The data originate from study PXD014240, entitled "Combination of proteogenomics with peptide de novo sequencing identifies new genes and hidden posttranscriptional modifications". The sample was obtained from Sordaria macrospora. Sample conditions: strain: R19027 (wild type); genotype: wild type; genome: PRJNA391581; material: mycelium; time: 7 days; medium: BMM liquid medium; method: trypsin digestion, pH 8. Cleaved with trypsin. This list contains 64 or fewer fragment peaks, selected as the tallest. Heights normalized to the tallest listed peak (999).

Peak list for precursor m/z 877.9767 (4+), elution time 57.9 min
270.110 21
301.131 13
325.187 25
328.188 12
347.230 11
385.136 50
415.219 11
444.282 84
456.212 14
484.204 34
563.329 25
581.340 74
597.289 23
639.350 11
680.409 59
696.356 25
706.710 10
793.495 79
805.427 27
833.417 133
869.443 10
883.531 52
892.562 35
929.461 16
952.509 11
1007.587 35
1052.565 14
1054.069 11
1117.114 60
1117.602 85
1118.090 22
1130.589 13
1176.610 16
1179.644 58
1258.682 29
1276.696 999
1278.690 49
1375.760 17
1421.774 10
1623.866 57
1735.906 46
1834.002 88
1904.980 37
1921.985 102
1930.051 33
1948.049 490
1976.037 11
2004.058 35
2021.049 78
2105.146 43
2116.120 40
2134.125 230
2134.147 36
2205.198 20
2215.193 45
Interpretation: IVDSLQTGDKHKVTTPINWVPGDDVIVHPSIK
Chance of being right: 99%
Modifications: none
Explained intensity: 76%
Bonds covered: 17 of 31
From protein: Thioredoxin domain-containing protein (SMACR_07435, A0A8S8ZLW2)
Taxon: Sordaria macrospora
Precursor neutral mass: 3507.878 Da
Peak annotations:
270.110 21 int. PGD
301.131 13 int. NW
325.187 25 int. PIN
328.188 12 b3
347.230 11 y3
385.136 50 int. PGDD
415.219 11 b4
444.282 84 y4
456.212 14 ?
484.204 34 int. PGDDV
563.329 25 y5-H2O
581.340 74 y5
597.289 23 int. PGDDVI
639.350 11 ?
680.409 59 y6
696.356 25 ?
706.710 10 ?
793.495 79 y7
805.427 27 ?
833.417 133 ?
869.443 10 ?
883.531 52 ?
892.562 35 y8
929.461 16 b9
952.509 11 ?
1007.587 35 y9
1052.565 14 ?
1054.069 11 ?
1117.114 60 b20++
1117.602 85 ?
1118.090 22 ?
1130.589 13 ?
1176.610 16 b11-H2O
1179.644 58 y11
1258.682 29 y12-H2O
1276.696 999 y12
1278.690 49 ?
1375.760 17 y13
1421.774 10 b13
1623.866 57 b15
1735.906 46 ?
1834.002 88 b17
1904.980 37 ?
1921.985 102 ?
1930.051 33 b18-H2O
1948.049 490 b18
1976.037 11 ?
2004.058 35 ?
2021.049 78 ?
2105.146 43 ?
2116.120 40 b19-H2O
2134.125 230 b19
2134.147 36 ?
2205.198 20 ?
2215.193 45 b20-H2O